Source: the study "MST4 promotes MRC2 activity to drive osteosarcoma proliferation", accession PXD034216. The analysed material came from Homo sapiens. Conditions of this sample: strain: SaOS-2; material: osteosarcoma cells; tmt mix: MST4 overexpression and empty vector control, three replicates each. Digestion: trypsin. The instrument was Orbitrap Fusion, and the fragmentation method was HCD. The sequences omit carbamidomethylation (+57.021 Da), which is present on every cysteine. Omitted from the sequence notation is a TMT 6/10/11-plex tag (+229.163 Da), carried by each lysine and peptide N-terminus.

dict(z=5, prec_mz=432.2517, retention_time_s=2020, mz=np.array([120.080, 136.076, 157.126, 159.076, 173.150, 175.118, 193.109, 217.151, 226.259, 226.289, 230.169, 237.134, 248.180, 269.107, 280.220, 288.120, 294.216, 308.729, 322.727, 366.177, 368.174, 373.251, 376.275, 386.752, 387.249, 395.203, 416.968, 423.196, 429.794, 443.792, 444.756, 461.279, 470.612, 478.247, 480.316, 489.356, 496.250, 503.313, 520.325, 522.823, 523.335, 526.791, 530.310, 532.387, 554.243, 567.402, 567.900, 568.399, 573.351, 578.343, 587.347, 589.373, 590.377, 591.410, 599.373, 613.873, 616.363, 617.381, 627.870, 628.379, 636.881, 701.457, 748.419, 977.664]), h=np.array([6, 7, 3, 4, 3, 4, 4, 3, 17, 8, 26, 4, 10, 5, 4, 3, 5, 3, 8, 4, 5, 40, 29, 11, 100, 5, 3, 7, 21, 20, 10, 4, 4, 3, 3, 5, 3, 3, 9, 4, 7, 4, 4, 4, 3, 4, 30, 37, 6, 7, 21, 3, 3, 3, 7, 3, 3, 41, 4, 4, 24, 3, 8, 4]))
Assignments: 376.28 y1, 217.15 y2++, 520.33 y3, 617.38 y4, 748.42 y5, 294.22 b1++, 322.73 b2++, 387.25 b3++, 443.79 b4++, 522.82 b6++, 587.35 b7++, 636.88 b8++, 470.61 b9+++, 599.37 y4-H2O, 578.34 b7-H2O++, 627.87 b8-H2O++, 159.08 TG internal, 237.13 VH internal, 269.11 HM internal, 288.12 TGE internal, 366.18 EVH internal, 368.17 VHM internal, 423.20 GEVH internal, 230.17 intact tag
Sequence: KGEITGEVHMPSGK
Certainty: 99%
Modified residues: only the fixed ones | Monoisotopic mass: 2156.2232 Da | Precursor error: -0.5 ppm | Cleavages seen: 12 of 13 | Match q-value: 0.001 | Protein's organism: Homo sapiens | Measured neutral mass: 2156.222 Da | Order not fixed by the main ion series: T5-G6